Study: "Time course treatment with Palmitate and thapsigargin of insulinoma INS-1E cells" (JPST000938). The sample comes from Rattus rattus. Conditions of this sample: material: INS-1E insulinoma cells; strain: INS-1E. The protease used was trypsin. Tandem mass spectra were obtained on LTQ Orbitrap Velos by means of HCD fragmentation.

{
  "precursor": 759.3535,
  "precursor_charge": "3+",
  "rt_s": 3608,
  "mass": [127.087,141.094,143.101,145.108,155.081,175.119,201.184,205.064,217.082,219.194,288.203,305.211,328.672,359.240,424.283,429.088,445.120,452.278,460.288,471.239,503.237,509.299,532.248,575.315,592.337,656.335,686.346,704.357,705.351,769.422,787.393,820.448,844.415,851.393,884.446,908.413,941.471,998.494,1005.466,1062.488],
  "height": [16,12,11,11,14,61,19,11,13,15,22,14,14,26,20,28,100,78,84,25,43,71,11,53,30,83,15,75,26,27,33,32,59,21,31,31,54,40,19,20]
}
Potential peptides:
- (+304.21)-FGM(+15.99)LDTNDGPGM(+15.99)EDTALR, very high, 99%
Modifications: an iTRAQ 8-plex tag on the N-terminus, oxidation on M3 and oxidation on M12
Monoisotopic mass: 2275.0404 Da
Explained intensity: 84%
Protein match: Myosin phosphatase Rho-interacting protein (Mprip, Q9ERE6)
Observed mass: 2275.039 Da
Residues the ladder does not order: T6-D8
What each peak is:
int GP-28 127.09
int GP 155.08
y1 175.12
int GM(+15.99) 205.06
int DT 217.08
y2 288.20
cleaved tag 305.21
y3 359.24
a1 424.28
b1 452.28
y4 460.29
y9-64(2+) 471.24
y9(2+) 503.24
b2 509.30
y5 575.32
b3-64 592.34
b3 656.34
y6-18 686.35
y6 704.36
y6+i 705.35
b4 769.42
y7-64 787.39
b5-64 820.45
y8-64 844.42
y7 851.39
b5 884.45
y8 908.41
y9-64 941.47
y10-64 998.49
y9 1005.47
y10 1062.49